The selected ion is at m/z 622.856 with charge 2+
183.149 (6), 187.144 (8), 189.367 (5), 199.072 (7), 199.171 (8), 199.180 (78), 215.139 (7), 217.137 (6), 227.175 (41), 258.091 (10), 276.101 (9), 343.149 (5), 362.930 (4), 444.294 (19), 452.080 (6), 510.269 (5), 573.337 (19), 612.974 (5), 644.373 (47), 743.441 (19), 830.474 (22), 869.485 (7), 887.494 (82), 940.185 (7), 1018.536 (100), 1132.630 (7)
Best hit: LLMGSVAEAVVR
Chance of being right: 0.99
Could also be: -
Modified residues: none
Formula: C54H97N15O16S
Calculated monoisotopic mass: 1243.6958 Da
Source protein: Universal stress protein family (CT0797, Q8KE92)
Residues: 121-132
Observed mass: 1243.697 Da
Order taken from the database: A9-R12
Annotation: [(444.294, "y4"), (573.337, "y5"), (644.373, "y6"), (743.441, "y7"), (830.474, "y8"), (887.494, "y9"), (1018.536, "y10"), (227.175, "b2"), (869.485, "y9-H2O"), (199.180, "a2"), (258.091, "int MGS-H2O"), (276.101, "int MGS")]

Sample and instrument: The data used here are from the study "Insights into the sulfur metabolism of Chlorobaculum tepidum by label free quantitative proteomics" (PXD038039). The sample originates from Chlorobaculum tepidum TLS. Experimental condition: material: extracellular sulfur globules; time: 40 hours post incubation. The sample was digested using trypsin. Tandem mass spectra were obtained by HCD.